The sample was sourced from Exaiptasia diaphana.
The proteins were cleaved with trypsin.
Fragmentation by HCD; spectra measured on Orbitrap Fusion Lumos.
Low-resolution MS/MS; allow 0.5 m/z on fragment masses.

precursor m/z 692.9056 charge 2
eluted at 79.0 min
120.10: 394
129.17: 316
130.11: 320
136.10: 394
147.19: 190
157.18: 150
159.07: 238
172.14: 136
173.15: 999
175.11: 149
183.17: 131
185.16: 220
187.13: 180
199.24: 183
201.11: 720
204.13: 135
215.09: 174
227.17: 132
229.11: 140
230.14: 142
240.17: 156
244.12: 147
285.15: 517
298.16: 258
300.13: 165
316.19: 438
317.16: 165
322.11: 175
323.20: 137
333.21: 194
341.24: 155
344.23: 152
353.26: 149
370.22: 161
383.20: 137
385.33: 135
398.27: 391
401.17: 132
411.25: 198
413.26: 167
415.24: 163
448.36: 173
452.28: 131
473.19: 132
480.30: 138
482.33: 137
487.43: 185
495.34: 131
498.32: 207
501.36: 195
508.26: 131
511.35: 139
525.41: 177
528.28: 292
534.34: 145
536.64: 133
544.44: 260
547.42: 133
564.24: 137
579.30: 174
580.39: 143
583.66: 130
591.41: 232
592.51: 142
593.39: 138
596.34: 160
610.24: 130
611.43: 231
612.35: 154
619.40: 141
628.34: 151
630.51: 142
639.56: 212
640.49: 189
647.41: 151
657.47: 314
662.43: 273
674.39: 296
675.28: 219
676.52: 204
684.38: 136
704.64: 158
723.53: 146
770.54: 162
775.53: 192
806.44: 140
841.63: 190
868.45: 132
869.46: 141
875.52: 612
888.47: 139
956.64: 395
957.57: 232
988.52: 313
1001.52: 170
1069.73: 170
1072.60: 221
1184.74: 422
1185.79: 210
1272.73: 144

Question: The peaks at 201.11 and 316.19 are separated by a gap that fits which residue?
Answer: Gap: 115.08 | Match: aspartate (D) | Residue mass: 115.03

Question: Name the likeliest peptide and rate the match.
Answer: TVDIDAILNIIGK, 99%

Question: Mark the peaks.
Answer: 129.17 = y1-18; 130.11 = y1-17; 147.19 = y1; 173.15 = a2; 183.17 = b2-18; 187.13 = y2-17; 201.11 = b2; 204.13 = y2; 298.16 = b3-18; 316.19 = b3; 411.25 = b4-18; 544.44 = y5; 657.47 = y6; 770.54 = y7; 841.63 = y8; 956.64 = y9; 957.57 = y9 M+1; 1069.73 = y10; 1184.74 = y11; 1185.79 = y11 M+1